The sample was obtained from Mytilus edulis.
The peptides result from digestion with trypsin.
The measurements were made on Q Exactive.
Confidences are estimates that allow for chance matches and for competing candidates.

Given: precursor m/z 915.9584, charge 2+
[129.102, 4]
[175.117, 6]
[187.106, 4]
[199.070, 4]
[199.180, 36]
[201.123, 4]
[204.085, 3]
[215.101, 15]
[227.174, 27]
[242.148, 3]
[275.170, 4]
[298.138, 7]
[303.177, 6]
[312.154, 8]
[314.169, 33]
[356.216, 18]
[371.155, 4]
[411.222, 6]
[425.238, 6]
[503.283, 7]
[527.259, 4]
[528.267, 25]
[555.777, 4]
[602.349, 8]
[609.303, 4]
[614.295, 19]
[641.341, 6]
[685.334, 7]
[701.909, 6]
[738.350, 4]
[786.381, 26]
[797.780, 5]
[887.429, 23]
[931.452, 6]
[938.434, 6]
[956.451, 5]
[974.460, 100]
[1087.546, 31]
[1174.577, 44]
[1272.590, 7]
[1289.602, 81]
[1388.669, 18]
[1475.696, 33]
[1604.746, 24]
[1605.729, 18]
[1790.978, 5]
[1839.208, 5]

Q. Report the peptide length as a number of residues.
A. 17 residues.

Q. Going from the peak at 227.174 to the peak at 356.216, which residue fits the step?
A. It works out to 129.042, which fits glutamate (E) (residue mass 129.043).

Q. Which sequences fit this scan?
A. IIESVDSISTTASSHQR, 0.99

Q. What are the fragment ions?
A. y9 at 974.460, y12 at 1289.602, y11 at 1174.577, a2 at 199.180, y14 at 1475.696, y10 at 1087.546, b2 at 227.174, y7 at 786.381, y15 at 1604.746, y8 at 887.429, y5 at 614.295, y13 at 1388.669, b3 at 356.216, internal-VD at 215.101, y6 at 685.334, y12-NH3 at 1272.590, b4-H2O at 425.238, y1 at 175.117, y2 at 303.177, y9-H2O at 956.451, y4 at 527.259, y14(2+) at 738.350, internal-SI at 201.123, internal-SV at 187.106

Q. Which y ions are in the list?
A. y1, y2, y4, y5, y6, y7, y8, y9, y10, y11, y12, y13, y14 and y15.

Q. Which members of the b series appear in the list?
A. b2 and b3.